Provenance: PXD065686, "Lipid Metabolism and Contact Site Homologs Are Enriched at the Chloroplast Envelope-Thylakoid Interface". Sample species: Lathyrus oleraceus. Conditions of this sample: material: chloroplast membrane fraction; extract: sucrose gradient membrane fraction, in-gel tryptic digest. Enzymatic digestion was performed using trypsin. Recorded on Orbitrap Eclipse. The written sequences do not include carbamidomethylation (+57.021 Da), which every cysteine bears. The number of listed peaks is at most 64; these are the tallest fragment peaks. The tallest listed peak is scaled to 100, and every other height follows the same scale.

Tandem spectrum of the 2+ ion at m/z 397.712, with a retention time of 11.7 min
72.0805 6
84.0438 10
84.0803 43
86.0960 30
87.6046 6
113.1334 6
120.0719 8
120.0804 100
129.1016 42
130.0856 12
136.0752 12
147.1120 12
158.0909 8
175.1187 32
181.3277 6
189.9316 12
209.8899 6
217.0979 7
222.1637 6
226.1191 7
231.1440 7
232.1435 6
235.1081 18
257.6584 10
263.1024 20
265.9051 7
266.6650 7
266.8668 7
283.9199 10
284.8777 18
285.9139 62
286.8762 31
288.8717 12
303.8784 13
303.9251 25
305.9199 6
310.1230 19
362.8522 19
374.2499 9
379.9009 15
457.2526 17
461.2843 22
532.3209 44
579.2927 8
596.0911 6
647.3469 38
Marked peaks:
84.0803  imm. K-NH3
120.0804  imm. F
158.0909  y1-NH3+
175.1187  y1+
231.1440  y4++
235.1081  a2+
257.6584  y5-H2O++
263.1024  b2+
266.6650  y5++
374.2499  y3+
461.2843  y4+
532.3209  y5+
647.3469  y6+
Proposed sequence: FDASAKR, probability 98%
PTMs: none; Theoretical neutral mass: 793.4083 Da; Intensity explained: 43%; Protein match: Uncharacterized protein (KIW84_070139, A0A9D4ZU21); Organism: Pisum sativum; Observed mass: 793.409 Da